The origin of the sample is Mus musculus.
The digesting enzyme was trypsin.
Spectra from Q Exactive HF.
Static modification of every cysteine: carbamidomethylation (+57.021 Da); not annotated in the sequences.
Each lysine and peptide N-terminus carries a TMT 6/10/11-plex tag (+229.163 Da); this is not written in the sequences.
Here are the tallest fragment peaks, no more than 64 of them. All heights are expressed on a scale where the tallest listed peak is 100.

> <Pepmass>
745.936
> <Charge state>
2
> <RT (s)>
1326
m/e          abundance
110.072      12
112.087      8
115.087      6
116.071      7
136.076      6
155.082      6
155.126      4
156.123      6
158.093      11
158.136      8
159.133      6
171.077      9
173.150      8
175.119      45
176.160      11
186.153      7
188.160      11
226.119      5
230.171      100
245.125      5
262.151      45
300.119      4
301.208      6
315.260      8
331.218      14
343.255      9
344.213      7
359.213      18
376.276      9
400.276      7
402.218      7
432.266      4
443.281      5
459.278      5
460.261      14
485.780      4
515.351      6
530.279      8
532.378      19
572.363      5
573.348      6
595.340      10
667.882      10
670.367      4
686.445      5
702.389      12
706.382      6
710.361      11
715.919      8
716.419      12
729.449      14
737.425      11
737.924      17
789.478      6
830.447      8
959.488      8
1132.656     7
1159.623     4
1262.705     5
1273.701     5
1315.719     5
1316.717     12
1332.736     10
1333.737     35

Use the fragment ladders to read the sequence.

The precursor appears at m/z 745.936 with charge 2+; its neutral mass is 1489.857 Da.

y ions, from the C-terminus, starting at water plus a proton (19.018):
y1 175.119: +156.101 = R
y2 532.378: +357.259 = K(+229.16)
y4 789.478: +257.100 = possibly A + W, or C(+57.02) + P, or E + Q
y? 1132.656: +343.178 = a stretch that the mass alone does not identify
Taking the last y ion from MH+ leaves 358.21 = E with the terminal +229.16

b-ion ladder, read starting at the N-terminus, from a single proton (1.007):
b1 359.213: +358.206 = E with the terminal +229.16
b2 460.261: +101.048 = T
b3 573.348: +113.087 = L/I
b4 702.389: +129.041 = E
b5 830.447: +128.058 = Q
b6 959.488: +129.041 = E
Step from the final b ion to the whole peptide (MH+ - H2O): 513.37 = possibly K(+229.16) + R

ETIEQEKR matches; calculated mass 1489.851 Da. Caveat: nothing in these steps tells L from I.

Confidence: near certain
Assigned peaks: 230.171 is cleaved tag | 175.119 is y1 | 532.378 is y2 | 359.213 is b1 | 737.924 is prec-NH3++ isotope | 331.218 is a1 | 460.261 is b2 | 702.389 is b4 | 158.093 is y1-NH3 | 737.425 is prec-NH3++ | 830.447 is b5 | 112.087 is imm. R-NH3 | 959.488 is b6 | 1132.656 is y7 | 573.348 is b3 | 789.478 is y4 | 515.351 is y2-NH3 | 432.266 is a2